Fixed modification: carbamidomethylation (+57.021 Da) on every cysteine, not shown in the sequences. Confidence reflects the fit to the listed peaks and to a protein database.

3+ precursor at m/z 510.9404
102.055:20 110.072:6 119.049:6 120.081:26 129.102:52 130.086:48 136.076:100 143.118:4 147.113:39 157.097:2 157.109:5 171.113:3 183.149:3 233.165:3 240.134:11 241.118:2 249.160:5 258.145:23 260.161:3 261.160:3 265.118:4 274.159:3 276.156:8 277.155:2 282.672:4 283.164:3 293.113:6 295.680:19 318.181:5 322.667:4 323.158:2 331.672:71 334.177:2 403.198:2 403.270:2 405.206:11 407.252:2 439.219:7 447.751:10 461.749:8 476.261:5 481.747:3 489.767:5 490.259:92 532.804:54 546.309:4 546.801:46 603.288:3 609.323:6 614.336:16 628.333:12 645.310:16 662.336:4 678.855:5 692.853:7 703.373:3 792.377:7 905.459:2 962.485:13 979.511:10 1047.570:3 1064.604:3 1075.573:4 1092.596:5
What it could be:
  RRFSDFLGLYEK | 99%
Modified residues: none
Chemical formula: C71H107N19O19
Intensity explained: 81%
Protein: Sorting nexin-1 (Snx1, Q9WV80)
Protein positions: 185-196
Observed mass: 1529.799 Da
Residues the ladder does not order: F3-S4
Annotated peaks:
- y1+, 147.113
- y2+, 276.156
- y3+, 439.219
- y5+, 609.323
- b2++, 157.109
- b4++, 274.159
- b5+, 662.336
- b5++, 331.672
- b6++, 405.206
- b7++, 461.749
- b8+, 979.511
- b8++, 490.259
- b9+, 1092.596
- b9++, 546.801
- b10++, 628.333
- b11++, 692.853
- y1-H2O+, 129.102
- y1-NH3+, 130.086
- y2-H2O+, 258.145
- y11-H2O++, 678.855
- b5-NH3+, 645.310
- b5-H2O++, 322.667
- b5-NH3++, 323.158
- b6-NH3+, 792.377
- b7-NH3+, 905.459
- b8-NH3+, 962.485
- b8-NH3++, 481.747
- b9-NH3+, 1075.573
- a9+, 1064.604
- LG-CO internal, 143.118
- LG internal, 171.113
- FL-CO internal, 233.165
- LY-CO internal, 249.160
- FL internal, 261.160
- YE-CO internal, 265.118
- LY internal, 277.155
- YE internal, 293.113
- FLG internal, 318.181
- GLY internal, 334.177
- imm(E), 102.055
- imm(F), 120.081
- imm(Y), 136.076

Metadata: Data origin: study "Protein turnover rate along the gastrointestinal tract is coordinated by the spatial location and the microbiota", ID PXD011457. This one is from Mus musculus. Epithelial cells were lysed in boiling SDS buffer, digested with LysC by FASP and fractionated by SAX into pH fractions. Mucus samples were prepared by FASP with guanidinium chloride. Analysis was by nanoLC-MS/MS on a Q Exactive. Conditions of this sample: fraction: SAX fraction pH 3. Fragmentation was done with HCD.